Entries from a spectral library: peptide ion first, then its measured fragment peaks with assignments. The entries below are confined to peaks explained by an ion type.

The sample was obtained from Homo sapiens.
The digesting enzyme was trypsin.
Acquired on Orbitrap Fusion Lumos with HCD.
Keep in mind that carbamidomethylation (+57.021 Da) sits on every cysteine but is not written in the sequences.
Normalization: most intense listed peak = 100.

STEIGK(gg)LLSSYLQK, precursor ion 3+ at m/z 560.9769
147.113	10.4 = y1,
161.092	21.6 = a2,
171.076	21.4 = b2-H2O,
189.087	22.9 = b2,
242.149	9.0 = int. LQ,
257.160	9.3 = y2-H2O,
258.145	11.3 = y2-NH3,
275.173	13.9 = y2,
300.118	30.7 = b3-H2O,
300.164	7.8 = int. GK(gg),
318.130	15.2 = b3,
338.133	8.6 = int. SSY,
388.255	15.7 = y3,
413.249	18.7 = int. IGK(gg),
451.219	8.3 = int. LSSY,
526.337	18.3 = int. IGK(gg)L,
551.322	15.4 = y4,
638.352	25.4 = y5,
682.395	10.2 = y11²⁺,
725.382	100.0 = y6,
730.367	11.3 = b6,
838.469	49.5 = y7,
843.456	10.1 = b7,
951.554	43.4 = y8
Reliability: 99%